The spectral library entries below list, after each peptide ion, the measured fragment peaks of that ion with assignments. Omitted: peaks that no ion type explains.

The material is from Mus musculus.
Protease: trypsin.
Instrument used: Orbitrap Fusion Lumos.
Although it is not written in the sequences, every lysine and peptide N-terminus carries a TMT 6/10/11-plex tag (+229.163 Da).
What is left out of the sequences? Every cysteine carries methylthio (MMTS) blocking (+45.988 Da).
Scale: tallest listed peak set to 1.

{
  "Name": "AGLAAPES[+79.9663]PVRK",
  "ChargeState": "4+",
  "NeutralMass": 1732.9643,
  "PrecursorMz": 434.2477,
  "masses": [512.310,542.349,471.312,358.228,463.784,230.170,443.317,364.752,399.263,376.275,514.354,374.535,547.829,561.299,301.207,394.101,583.347,273.212,613.386,515.351],
  "heights": [1.00,0.89,0.83,0.44,0.40,0.37,0.35,0.31,0.23,0.20,0.14,0.14,0.10,0.09,0.09,0.06,0.06,0.05,0.05,0.05],
  "ion": ["y7-H3PO4++","b4","b3","b2","y6-H3PO4++","tag ion","a3","y4++","y5-H3PO4++","y1","a4","y7+++","y8-H3PO4++","y7++","b1","int PES[+79.9663]","y9-H3PO4++","a1","b5","y2-NH3"]
}
Match confidence: secure

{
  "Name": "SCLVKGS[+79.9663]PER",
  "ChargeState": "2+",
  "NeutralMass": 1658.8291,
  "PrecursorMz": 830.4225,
  "masses": [781.432,401.214,1161.650,230.170,175.119,1035.608,579.283,678.351,581.329,466.198,317.202,527.256,821.416,1092.629,551.288],
  "heights": [1.00,0.08,0.07,0.05,0.04,0.02,0.02,0.02,0.02,0.01,0.01,0.01,0.01,0.01,0.01],
  "ion": ["prec-H3PO4++","y3","b7-H3PO4","tag ion","y1","b5","b3","b4","b7-H3PO4++","b2","b1","y5-H3PO4","prec-H2O++","b6","a3"]
}
Match confidence: secure